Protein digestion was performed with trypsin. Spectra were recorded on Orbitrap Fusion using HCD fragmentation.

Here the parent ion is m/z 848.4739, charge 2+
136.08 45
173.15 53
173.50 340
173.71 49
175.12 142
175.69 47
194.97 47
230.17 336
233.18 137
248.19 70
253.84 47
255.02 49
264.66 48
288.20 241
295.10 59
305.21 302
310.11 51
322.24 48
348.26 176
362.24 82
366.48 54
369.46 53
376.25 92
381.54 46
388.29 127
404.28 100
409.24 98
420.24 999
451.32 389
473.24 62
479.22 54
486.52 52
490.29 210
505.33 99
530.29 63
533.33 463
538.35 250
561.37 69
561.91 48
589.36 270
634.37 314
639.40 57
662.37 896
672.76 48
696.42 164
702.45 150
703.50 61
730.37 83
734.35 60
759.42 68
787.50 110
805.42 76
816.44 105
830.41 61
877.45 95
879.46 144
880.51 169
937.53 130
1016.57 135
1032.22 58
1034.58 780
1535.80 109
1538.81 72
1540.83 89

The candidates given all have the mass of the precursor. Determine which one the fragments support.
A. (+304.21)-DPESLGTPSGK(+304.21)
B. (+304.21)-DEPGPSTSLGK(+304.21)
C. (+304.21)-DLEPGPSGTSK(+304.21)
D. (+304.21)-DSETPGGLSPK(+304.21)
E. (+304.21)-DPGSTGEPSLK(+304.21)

Candidate C. Per candidate, the matched b and y ions number 2 for A, 2 for B, 12 for C, 2 for D and 2 for E.

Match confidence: almost certain
Peaks accounted for:
305.21: cleaved tag
420.24: b1+
451.32: y1+
505.33: a2+
533.33: b2+
538.35: y2+
634.37: a3+
639.40: y3+
662.37: b3+
696.42: y4+
759.42: b4+
816.44: b5+
880.51: y6+
937.53: y7+
1016.57: y8-H2O+
1034.58: y8+